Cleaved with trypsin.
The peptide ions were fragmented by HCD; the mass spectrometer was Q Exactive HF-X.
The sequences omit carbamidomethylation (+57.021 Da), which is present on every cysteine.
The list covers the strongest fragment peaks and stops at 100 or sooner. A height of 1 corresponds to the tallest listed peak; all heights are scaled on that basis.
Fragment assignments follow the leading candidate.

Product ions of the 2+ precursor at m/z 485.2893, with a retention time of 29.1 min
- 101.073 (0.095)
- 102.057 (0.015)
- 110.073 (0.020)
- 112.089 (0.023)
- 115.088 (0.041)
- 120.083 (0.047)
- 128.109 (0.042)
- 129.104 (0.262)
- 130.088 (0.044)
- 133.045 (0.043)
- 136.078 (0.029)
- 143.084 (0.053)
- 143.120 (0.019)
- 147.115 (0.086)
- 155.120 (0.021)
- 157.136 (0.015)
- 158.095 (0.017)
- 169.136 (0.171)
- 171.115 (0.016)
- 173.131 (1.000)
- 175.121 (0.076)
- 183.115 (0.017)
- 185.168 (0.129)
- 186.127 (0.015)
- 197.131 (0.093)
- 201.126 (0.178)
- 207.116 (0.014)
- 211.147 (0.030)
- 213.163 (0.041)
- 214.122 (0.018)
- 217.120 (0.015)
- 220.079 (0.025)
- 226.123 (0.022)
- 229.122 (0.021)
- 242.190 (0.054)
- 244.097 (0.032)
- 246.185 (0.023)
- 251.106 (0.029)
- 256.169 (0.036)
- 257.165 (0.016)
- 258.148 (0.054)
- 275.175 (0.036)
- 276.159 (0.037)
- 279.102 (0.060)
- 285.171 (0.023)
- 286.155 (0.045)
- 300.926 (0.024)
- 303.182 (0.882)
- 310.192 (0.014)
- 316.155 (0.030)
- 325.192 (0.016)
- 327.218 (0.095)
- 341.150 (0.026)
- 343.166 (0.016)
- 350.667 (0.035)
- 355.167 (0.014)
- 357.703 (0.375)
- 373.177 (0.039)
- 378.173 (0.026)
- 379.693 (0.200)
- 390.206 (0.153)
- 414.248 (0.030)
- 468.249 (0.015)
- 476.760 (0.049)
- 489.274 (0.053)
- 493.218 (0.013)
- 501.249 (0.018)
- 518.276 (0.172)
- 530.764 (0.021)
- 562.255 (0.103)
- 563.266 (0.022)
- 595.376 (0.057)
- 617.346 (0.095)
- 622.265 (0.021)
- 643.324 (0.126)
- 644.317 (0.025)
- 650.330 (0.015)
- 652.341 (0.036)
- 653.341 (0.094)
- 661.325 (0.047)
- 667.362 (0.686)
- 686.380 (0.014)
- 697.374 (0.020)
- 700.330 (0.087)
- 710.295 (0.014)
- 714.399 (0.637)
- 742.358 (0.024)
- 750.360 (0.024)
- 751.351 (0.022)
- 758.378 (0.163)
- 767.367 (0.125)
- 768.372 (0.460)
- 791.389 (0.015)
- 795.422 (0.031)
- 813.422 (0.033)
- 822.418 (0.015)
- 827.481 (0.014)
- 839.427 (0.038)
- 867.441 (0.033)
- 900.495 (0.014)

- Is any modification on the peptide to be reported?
  No reportable modification.

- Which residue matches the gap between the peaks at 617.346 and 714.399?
  They sit 97.053 apart, and that matches proline (P) (residue mass 97.053).

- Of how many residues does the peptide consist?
  Its length is 9 residues.

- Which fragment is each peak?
  175.121 → y1
518.276 → y4
617.346 → y5
714.399 → y6
357.703 → y6^2
827.481 → y7
414.248 → y7^2
143.084 → b2
256.169 → b3
158.095 → y1-17
501.249 → y4-17
697.374 → y6-17
115.088 → a2
325.192 → int PVQ
101.073 → Imm-Q
112.089 → Imm-R-17

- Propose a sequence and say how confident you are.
  AAIPVQQSR
P(correct): 85%
Alternatives: none
Likely also present: TVDYVNEK (2+), giving y1 147.115, b2 201.126, y2 276.159, b3 316.155, y3 390.206, y4 489.274, y5 652.341, y6 767.367